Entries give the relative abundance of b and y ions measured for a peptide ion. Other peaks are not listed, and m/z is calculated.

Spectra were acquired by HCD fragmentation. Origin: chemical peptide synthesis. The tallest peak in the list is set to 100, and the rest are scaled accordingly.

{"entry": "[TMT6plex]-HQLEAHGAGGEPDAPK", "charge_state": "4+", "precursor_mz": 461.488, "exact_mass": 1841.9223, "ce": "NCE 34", "productMz": [147.1128,184.1182,244.1656,248.1475,264.1448,315.2027,315.8416,334.8488,358.5278,367.2291,369.2108,377.5350,396.5421,404.7294,430.2296,439.5563,473.2588,495.2877,501.7696,518.2463,527.2824,537.2881,565.7988,594.3096,658.8309,713.3464,737.4144,764.8707,770.3679,808.4515,898.4265,945.5104], "h": [27,14,97,40,63,55,62,50,10,69,21,20,22,18,41,11,28,32,62,14,100,22,41,100,93,11,22,18,37,34,14,7], "annotation": ["y1","b1++","y2","b2++","y5++","y3","b6+++","b7+++","b8+++","b1","b4++","b9+++","b10+++","b5++","y4","b11+++","b6++","b2","b7++","y11++","y5","b8++","b9++","b10++","b11++","y7","b4","b13++","y8","b5","y10","b6"]}

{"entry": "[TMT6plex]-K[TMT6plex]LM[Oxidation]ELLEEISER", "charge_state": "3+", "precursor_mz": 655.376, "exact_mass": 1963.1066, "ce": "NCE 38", "productMz": [175.1190,294.2177,304.1616,350.7597,391.1936,424.2774,488.7987,504.2776,545.3408,587.4281,601.8828,633.3203,666.4041,730.9254,762.3629,787.4674,830.9834,875.4469,895.5047,988.5309,1117.5735], "h": [100,34,8,38,15,10,36,49,30,8,23,43,34,52,45,6,2,36,7,24,15], "annotation": ["y1","b1++","y2","b2++","y3","b3++","b4++","y4","b5++","b1","b6++","y5","b7++","b8++","y6","b9++","b10++","y7","b11++","y8","y9"]}

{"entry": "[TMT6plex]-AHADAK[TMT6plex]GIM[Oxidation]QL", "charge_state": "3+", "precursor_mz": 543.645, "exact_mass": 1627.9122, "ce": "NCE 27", "productMz": [132.1019,219.6367,255.1553,260.1605,301.2073,312.6688,348.1873,407.1959,438.2662,503.3018,509.3033,520.2800,526.8163,555.3270,577.3014,596.3339,611.8691,624.3303,685.3868,695.3674,749.4160,934.5593,1005.5964], "h": [3,3,3,22,4,19,6,32,15,2,5,2,64,29,4,3,100,9,51,3,5,1,2], "annotation": ["y1","b2++","b3++","y2","b1","b4++","b5++","y3","b2","y7++","b3","y4","b6++","b7++","y5","y9++","b8++","b4","b9++","b5","b10++","y6","y7"]}

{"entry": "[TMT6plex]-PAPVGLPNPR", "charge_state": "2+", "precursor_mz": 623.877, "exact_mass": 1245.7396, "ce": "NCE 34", "productMz": [175.1190,272.1717,327.2230,398.2601,483.2674,594.3813,596.3515,651.4027,653.3729,752.4413,764.4868,849.4941,920.5312,975.5825], "h": [24,29,4,95,21,9,9,38,16,6,67,100,18,33], "annotation": ["y1","y2","b1","b2","y4","b4","y5","b5","y6","y7","b6","y8","y9","b8"]}